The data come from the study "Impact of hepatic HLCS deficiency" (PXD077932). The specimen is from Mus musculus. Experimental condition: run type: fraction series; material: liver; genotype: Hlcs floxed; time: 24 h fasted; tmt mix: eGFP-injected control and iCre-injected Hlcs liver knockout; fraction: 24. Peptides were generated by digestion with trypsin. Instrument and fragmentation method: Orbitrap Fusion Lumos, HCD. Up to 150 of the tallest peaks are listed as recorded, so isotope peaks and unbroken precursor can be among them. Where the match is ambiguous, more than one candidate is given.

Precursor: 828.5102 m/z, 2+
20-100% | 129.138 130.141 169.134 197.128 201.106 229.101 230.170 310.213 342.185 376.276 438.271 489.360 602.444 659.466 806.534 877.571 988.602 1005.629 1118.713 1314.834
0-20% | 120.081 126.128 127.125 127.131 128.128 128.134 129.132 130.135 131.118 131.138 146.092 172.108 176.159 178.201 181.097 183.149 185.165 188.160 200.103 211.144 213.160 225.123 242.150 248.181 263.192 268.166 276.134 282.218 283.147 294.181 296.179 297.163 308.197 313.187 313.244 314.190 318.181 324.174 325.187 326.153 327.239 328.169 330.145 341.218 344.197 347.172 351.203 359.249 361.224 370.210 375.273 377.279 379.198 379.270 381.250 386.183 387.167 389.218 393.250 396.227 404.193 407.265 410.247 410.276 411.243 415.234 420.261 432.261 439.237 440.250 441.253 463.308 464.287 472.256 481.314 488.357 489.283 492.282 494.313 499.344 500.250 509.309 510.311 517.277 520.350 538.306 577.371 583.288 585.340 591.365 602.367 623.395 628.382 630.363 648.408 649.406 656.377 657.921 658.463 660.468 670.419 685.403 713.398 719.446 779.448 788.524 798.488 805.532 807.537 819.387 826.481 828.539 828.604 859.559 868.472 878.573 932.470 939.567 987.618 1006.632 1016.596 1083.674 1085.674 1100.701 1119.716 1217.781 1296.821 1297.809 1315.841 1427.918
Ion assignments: 120.081: imm. F; 126.128: reporter; 127.125: reporter; 127.131: reporter; 128.128: reporter; 128.134: reporter; 129.132: reporter; 129.138: reporter; 130.135: reporter; 130.141: reporter; 131.138: reporter; 169.134: PV-CO internal; 172.108: QA-CO internal; 183.149: PI-CO internal; 185.165: VI-CO internal; 197.128: PV internal; 200.103: QA internal; 201.106: a2; 211.144: PI internal; 213.160: VI internal; 229.101: b2; 230.170: cleaved tag; 242.150: IQ internal; 276.134: AFG internal; 308.197: PIP internal; 310.213: IPV internal; 313.187: IQA internal; 314.190: IQA internal iso1; 318.181: FGI internal; 324.174: b3-H2O; 341.218: VIQ internal; 342.185: b3; 347.172: QAF internal; 359.249: y1-NH3; 376.276: y1; 377.279: y1 iso1; 389.218: AFGI internal; 404.193: QAFG internal; 407.265: PIPV internal; 411.243: a4; 438.271: PVIQ internal; 439.237: b4; 489.360: y2; 509.309: PVIQA internal; 510.311: a5; 520.350: PIPVI internal; 538.306: b5; 602.444: y3; 648.408: PIPVIQ internal; 649.406: PIPVIQ internal iso1; 656.377: PVIQAF internal; 657.921: y10^2; 659.466: y4; 660.468: y4 iso1; 779.448: b7; 806.534: y5; 807.537: y5 iso1; 877.571: y6; 878.573: y6 iso1; 988.602: y7-NH3; 1005.629: y7; 1006.632: y7 iso1; 1118.713: y8; 1119.716: y8 iso1; 1217.781: y9; 1297.809: y10-NH3; 1314.834: y10; 1315.841: y10 iso1; 1427.918: y11
Leading candidate: MPIPVIQAFGILK(tmt)
Confidence in the match: secure, 99%
Other contenders: none in contention
Modified residues: a TMT 6/10/11-plex tag on K13 | Molecular formula: C77[13C]4H135N16[15N]O17S | Explained intensity: 84% | Cleavages seen: 11 of 12 | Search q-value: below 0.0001 | Species: Mus musculus | Neutral mass: 1655.006 Da